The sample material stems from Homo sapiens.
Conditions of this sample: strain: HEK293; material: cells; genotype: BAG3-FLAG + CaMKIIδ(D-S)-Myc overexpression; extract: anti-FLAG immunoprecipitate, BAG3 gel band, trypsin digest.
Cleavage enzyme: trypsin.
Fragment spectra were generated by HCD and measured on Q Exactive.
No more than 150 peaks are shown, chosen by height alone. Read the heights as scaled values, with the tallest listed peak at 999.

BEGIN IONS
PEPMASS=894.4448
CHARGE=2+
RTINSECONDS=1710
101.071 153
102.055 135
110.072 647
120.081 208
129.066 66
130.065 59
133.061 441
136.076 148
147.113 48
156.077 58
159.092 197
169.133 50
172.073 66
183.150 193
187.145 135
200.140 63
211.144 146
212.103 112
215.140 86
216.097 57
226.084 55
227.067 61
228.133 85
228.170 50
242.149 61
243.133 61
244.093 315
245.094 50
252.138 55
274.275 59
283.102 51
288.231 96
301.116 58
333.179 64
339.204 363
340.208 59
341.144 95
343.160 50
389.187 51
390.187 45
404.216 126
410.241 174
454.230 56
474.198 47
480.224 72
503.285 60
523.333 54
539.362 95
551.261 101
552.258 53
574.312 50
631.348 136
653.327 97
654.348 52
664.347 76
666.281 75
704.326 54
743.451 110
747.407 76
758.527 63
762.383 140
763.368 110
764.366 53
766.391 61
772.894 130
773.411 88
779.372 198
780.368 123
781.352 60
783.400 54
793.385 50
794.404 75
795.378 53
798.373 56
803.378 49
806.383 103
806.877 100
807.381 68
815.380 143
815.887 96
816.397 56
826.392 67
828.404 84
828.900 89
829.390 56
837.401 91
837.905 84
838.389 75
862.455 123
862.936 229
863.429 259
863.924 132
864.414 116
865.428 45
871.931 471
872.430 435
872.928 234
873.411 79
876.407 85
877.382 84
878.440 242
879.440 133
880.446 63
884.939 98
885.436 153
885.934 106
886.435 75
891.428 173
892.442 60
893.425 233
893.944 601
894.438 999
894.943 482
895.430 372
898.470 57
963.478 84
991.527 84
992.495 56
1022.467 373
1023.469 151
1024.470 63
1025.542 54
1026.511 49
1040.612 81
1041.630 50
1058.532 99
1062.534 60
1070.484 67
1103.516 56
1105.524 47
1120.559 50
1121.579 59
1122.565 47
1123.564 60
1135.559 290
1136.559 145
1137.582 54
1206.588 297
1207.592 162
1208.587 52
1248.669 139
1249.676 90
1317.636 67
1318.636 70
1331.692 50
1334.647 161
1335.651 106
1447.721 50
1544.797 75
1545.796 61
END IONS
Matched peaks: 147.113: y1 +K | 333.179: y3 +AD | 404.216: y4 +A | 503.285: y5 +V | 574.312: y6 +A | 631.348: y7 +G | 762.383: y8 +M | 891.428: y9 +E | 1022.467: y10 +M | 1135.559: y11 +I | 1206.588: y12 +A | 1334.647: y13 +Q | 1447.721: y14 +L | 1544.797: y15 +P | 772.894: y15^2+ | 244.093: b2 +DQ | 341.144: b3 +P | 454.230: b4 +L | 653.327: b6 +QA | 873.411: y9-H2O | 1317.636: y13-NH3 | 828.404: y16-NH3^2+ | 226.084: b2-H2O | 227.067: b2-NH3 | 216.097: a2 | 885.436: precursor-H2O^2+ | 894.438: precursor^2+ | 228.133: internal-GAV | 242.149: internal-AVA | 339.204: internal-QPL | 410.241: internal-PLQA | 101.071: imm. Q | 102.055: imm. E | 245.094: b2 isotope | 340.208: internal-QPL isotope | 828.900: y16-NH3^2+ isotope | 885.934: precursor-H2O^2+ isotope | 886.435: precursor-H2O^2+ 2nd isotope | 894.943: precursor^2+ isotope | 1023.469: y10 isotope | 1024.470: y10 2nd isotope | 1136.559: y11 isotope | 1207.592: y12 isotope | 1208.587: y12 2nd isotope | 1318.636: y13-NH3 isotope | 1335.651: y13 isotope | 1545.796: y15 isotope
Peptide: DQPLQAIMEMGAVAADK
Match confidence: probable
Next best: none
Precursor error: +8.8 ppm | Share of listed intensity explained: 38% | Bond coverage: 14 of 16 | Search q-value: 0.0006 | From protein: BAG family molecular chaperone regulator 3 (BAG3, O95817) | Position in protein: 518-534 | Neutral mass: 1786.875 Da